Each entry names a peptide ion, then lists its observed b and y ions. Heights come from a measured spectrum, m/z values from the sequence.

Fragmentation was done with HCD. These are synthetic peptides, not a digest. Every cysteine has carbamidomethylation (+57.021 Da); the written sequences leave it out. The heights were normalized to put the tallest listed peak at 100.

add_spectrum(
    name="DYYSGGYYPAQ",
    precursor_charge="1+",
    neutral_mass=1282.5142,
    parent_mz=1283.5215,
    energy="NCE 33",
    data={147.076: (35, "y1"), 218.114: (25, "y2"), 279.098: (16, "b2"), 315.166: (100, "y3"), 442.161: (17, "b3"), 478.230: (42, "y4"), 529.193: (4, "b4"), 586.214: (1, "b5"), 643.236: (23, "b6"), 806.299: (12, "b7"), 969.362: (2, "b8")}
)

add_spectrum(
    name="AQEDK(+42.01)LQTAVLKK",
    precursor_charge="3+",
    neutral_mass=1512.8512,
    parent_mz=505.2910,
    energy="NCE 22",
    data={147.113: (1, "y1"), 200.103: (20, "b2"), 329.146: (2, "b3"), 330.226: (2, "y6(2+)"), 394.255: (2, "y7(2+)"), 487.360: (2, "y4"), 535.850: (3, "y9(2+)"), 558.397: (2, "y5"), 593.364: (11, "y10(2+)"), 614.278: (3, "b5"), 657.885: (100, "y11(2+)"), 659.445: (5, "y6"), 721.914: (4, "y12(2+)"), 727.362: (2, "b6"), 787.504: (2, "y7")}
)

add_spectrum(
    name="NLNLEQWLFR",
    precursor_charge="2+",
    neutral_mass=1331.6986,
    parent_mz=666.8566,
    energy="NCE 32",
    data={175.119: (17, "y1"), 228.134: (71, "b2"), 322.187: (25, "y2"), 342.177: (24, "b3"), 435.271: (16, "y3"), 455.261: (7, "b4"), 584.304: (2, "b5"), 621.351: (28, "y4"), 749.409: (40, "y5"), 878.452: (66, "y6"), 898.442: (1, "b7"), 991.536: (49, "y7"), 1105.579: (100, "y8")}
)

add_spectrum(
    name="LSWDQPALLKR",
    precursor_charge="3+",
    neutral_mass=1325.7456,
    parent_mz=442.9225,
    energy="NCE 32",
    data={175.119: (18, "y1"), 201.123: (11, "b2"), 300.713: (2, "y5(2+)"), 303.214: (7, "y2"), 349.240: (20, "y6(2+)"), 413.269: (2, "y7(2+)"), 416.298: (11, "y3"), 470.782: (8, "y8(2+)"), 529.382: (16, "y4"), 563.822: (6, "y9(2+)"), 600.419: (11, "y5"), 607.338: (10, "y10(2+)"), 630.288: (2, "b5"), 697.472: (100, "y6"), 825.531: (15, "y7"), 940.557: (28, "y8")}
)

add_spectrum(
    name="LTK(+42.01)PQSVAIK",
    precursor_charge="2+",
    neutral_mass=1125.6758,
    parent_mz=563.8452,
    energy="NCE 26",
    data={147.113: (12, "y1"), 215.139: (6, "b2"), 260.197: (4, "y2"), 331.234: (6, "y3"), 385.245: (11, "b3"), 456.779: (44, "y8(2+)"), 507.303: (15, "y9(2+)"), 517.334: (2, "y5"), 645.393: (2, "y6"), 742.446: (100, "y7"), 867.493: (2, "b8"), 912.551: (16, "y8"), 1013.599: (3, "y9")}
)

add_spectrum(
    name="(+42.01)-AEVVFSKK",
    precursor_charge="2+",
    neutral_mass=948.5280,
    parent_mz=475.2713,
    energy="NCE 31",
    data={147.113: (10, "y1"), 243.098: (67, "b2"), 275.208: (12, "y2"), 304.692: (5, "y5(2+)"), 342.166: (45, "b3"), 354.226: (8, "y6(2+)"), 362.240: (28, "y3"), 418.747: (12, "y7(2+)"), 441.234: (13, "b4"), 509.308: (66, "y4"), 588.303: (1, "b5"), 608.377: (100, "y5"), 707.445: (50, "y6"), 836.488: (19, "y7")}
)

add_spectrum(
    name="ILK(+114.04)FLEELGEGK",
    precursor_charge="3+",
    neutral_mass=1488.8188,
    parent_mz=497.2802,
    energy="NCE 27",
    data={147.113: (3, "y1"), 204.134: (22, "y2"), 227.175: (18, "b2"), 252.145: (6, "y5(2+)"), 333.177: (4, "y3"), 365.237: (3, "b5(2+)"), 381.187: (1, "y7(2+)"), 390.198: (68, "y4"), 429.758: (4, "b6(2+)"), 437.729: (2, "y8(2+)"), 469.313: (7, "b3"), 494.279: (3, "b7(2+)"), 503.282: (52, "y5"), 511.264: (1, "y9(2+)"), 616.382: (15, "b4"), 632.325: (100, "y6"), 688.875: (21, "y11(2+)"), 729.466: (12, "b5"), 761.368: (41, "y7"), 858.508: (8, "b6"), 874.452: (14, "y8"), 987.551: (12, "b7"), 1021.520: (7, "y9")}
)

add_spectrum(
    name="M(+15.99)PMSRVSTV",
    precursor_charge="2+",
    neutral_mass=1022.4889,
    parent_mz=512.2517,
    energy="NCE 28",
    data={118.086: (25, "y1"), 219.134: (27, "y2"), 245.095: (24, "b2"), 306.166: (4, "y3"), 310.138: (1, "b5(2+)"), 359.672: (4, "b6(2+)"), 376.136: (15, "b3"), 403.188: (9, "b7(2+)"), 438.734: (46, "y8(2+)"), 453.712: (19, "b8(2+)"), 561.336: (11, "y5"), 619.269: (6, "b5"), 648.367: (72, "y6"), 718.337: (7, "b6"), 779.408: (75, "y7"), 805.370: (15, "b7"), 876.461: (100, "y8"), 906.417: (12, "b8")}
)

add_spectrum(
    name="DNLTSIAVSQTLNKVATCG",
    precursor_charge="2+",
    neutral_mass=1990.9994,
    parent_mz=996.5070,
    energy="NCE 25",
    data={230.077: (11, "b2"), 236.070: (89, "y2"), 337.118: (100, "y3"), 343.161: (18, "b3"), 408.155: (42, "y4"), 444.209: (16, "b4"), 507.223: (11, "y5"), 531.241: (4, "b5"), 635.318: (12, "y6"), 644.325: (11, "b6"), 715.362: (24, "b7"), 743.399: (27, "b14(2+)"), 749.361: (16, "y7"), 792.933: (17, "b15(2+)"), 814.430: (28, "b8"), 828.452: (23, "b16(2+)"), 862.445: (13, "y8"), 878.976: (26, "b17(2+)"), 901.463: (7, "b9"), 938.993: (4, "y18(2+)"), 958.991: (9, "b18(2+)"), 963.493: (17, "y9"), 1029.521: (3, "b10"), 1091.551: (9, "y10"), 1130.569: (5, "b11"), 1178.583: (42, "y11"), 1277.652: (14, "y12"), 1348.689: (19, "y13"), 1357.696: (6, "b13"), 1584.859: (7, "b15"), 1655.896: (4, "b16")}
)

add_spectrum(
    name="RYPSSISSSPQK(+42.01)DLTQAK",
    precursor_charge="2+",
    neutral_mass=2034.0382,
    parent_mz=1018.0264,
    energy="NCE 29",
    data={147.113: (15, "y1"), 218.150: (44, "y2"), 320.172: (38, "b2"), 346.208: (24, "y3"), 447.256: (77, "y4"), 560.340: (68, "y5"), 675.367: (13, "y6"), 704.373: (51, "b6"), 738.360: (12, "b13(2+)"), 878.437: (41, "b8"), 965.469: (100, "b9"), 1070.584: (39, "y9"), 1190.580: (35, "b11"), 1360.686: (14, "b12"), 1475.713: (83, "b13"), 1588.797: (20, "b14")}
)